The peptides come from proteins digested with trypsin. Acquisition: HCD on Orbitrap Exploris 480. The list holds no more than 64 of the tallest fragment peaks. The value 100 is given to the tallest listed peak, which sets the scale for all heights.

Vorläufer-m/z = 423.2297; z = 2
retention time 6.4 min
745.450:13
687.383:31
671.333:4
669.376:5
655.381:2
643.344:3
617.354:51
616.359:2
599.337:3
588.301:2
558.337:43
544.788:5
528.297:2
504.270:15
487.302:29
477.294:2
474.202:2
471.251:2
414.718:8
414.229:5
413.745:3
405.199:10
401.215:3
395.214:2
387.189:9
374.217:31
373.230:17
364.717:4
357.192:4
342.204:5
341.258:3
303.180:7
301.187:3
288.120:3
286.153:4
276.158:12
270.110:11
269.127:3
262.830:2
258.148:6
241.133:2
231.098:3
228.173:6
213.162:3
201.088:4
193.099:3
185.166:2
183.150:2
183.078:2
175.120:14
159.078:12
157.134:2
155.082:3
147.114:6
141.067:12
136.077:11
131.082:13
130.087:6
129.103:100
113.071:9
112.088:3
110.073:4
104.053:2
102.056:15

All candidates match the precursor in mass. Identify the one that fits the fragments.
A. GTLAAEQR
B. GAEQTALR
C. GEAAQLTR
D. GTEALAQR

Select D (GTEALAQR). Match counts for b and y ions: 6 for A, 2 for B, 2 for C and 9 for D.

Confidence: confident
Annotation:
558.34  y5
374.22  y3
687.38  y6
487.30  y4
102.06  imm. E
175.12  y1
131.08  a2
159.08  b2
141.07  b2-H2O
270.11  b3-H2O
414.72  prec-NH3++
303.18  y2
414.23  prec-H2O++
669.38  y6-H2O
286.15  y2-NH3
357.19  y3-NH3
671.33  b7
643.34  a7
112.09  imm. R-NH3
288.12  b3